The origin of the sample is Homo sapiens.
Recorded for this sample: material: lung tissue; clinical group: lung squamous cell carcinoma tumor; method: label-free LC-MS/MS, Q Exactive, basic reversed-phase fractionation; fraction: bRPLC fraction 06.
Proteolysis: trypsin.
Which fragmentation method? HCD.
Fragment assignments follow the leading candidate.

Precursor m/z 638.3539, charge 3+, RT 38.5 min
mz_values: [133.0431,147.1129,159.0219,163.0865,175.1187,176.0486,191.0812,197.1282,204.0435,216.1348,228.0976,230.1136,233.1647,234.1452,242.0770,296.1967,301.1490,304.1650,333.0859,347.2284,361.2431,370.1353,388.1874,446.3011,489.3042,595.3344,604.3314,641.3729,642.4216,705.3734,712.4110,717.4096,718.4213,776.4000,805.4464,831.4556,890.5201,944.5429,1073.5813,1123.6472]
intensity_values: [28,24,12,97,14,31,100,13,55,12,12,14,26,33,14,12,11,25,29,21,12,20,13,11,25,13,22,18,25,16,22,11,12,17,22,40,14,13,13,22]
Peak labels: 147.1129 [y1]; 234.1452 [y2]; 347.2284 [y3]; 446.3011 [y4]; 642.4216 [y6]; 1123.6472 [y10]; 718.4213 [y14++]; 805.4464 [y16++]; 191.0812 [b1]; 304.1650 [b2]; 216.1348 [y2-H2O]; 890.5201 [y8-H2O]; 831.4556 [b16-H2O++]; 163.0865 [a1]; 197.1282 [int(PV)]; 230.1136 [int(SAA)]; 296.1967 [int(PVV)]; 301.1490 [int(SAAA)]
Sequences that fit:
1. [Carbamyl]-FLSSAAAVSKEHPVVISK | high
Elemental formula: C86H141N23O26
Error: -1.0 ppm
Bond coverage: 9 of 17
Organism: Homo sapiens
Observed mass: 1912.040 Da
Order not shown by the fragments: A5-V8, S9-H12, P13-V14